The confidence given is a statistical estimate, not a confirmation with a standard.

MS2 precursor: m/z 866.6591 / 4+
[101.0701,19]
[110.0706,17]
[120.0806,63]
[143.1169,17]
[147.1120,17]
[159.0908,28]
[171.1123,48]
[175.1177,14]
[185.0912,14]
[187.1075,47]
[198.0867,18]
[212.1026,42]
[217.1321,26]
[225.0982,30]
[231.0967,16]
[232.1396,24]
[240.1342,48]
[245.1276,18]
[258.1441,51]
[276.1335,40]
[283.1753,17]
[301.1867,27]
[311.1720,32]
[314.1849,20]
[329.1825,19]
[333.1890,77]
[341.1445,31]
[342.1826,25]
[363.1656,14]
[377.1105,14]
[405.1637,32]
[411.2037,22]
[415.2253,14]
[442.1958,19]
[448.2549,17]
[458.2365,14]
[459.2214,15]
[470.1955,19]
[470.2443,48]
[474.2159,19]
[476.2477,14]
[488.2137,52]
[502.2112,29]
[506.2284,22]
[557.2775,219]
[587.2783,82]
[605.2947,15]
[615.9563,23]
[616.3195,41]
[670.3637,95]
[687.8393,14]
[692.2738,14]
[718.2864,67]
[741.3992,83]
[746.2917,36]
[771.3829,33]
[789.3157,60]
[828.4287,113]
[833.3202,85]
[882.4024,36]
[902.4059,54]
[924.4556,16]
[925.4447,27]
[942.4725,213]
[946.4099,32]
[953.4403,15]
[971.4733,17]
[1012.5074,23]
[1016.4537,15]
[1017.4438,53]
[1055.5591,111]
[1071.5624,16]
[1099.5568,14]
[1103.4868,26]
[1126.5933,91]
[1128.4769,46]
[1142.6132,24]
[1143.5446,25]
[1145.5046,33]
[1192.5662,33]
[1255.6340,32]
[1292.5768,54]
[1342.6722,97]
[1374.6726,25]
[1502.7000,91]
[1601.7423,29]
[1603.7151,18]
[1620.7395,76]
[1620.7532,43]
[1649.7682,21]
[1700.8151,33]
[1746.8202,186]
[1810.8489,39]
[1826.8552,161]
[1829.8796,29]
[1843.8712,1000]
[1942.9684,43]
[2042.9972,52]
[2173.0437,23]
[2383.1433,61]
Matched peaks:
- 175.12: y1 +R
- 232.14: y2 +G
- 333.19: y3 +T
- 470.24: y4 +H
- 557.28: y5 +S
- 670.36: y6 +I
- 741.40: y7 +A
- 828.43: y8 +S
- 942.47: y9 +N
- 1055.56: y10 +L
- 1126.59: y11 +A
- 1255.63: y12 +E
- 1342.67: y13 +S
- 1502.70: y14 +C(cam)
- 1649.77: y15 +F
- 1746.82: y16 +P
- 1843.87: y17 +P
- 1603.72: y29^2
- 171.11: b2 +LG
- 258.14: b3 +S
- 329.18: b4 +A
- 476.25: b5 +F
- 1012.51: b10
- 1099.56: b11 +S
- 1374.67: b13 +FQ
- 687.84: b13^2
- 1620.75: b15 +MD
- 924.46: y9-H2O
- 925.44: y9-NH3
- 1826.86: y17-NH3
- 240.13: b3-H2O
- 311.17: b4-H2O
- 458.24: b5-H2O
- 587.28: b6-NH3
- 143.12: a2
- 301.19: a4
- 448.25: a5
- 1071.56: a11
- 217.13: internal-PF-CO
- 225.10: internal-SH
- 245.13: internal-PF
- 276.13: internal-FQ
- 342.18: internal-PPF
- 363.17: internal-SFQ
- 377.11: internal-C(cam)SE
- 502.21: internal-PPFC(cam)
- 692.27: internal-PFC(cam)SEA
- 718.29: internal-PPFC(cam)SE
- 101.07: immonium Q
- 110.07: immonium H
- 120.08: immonium F
Best match: LGSAFQAISHSFQMDPPFC(cam)SEALNSAISHTGR
Reliability: 99%
Modifications: carbamidomethylation on C19 | Formula: C150H227N43O48S2 | Calculated mass: 3462.6085 Da | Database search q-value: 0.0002

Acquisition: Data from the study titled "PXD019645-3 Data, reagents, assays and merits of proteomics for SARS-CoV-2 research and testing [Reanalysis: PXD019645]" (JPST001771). Conditions of this sample: material: cells. Digestion protease: trypsin. Data acquired on Orbitrap Fusion Lumos.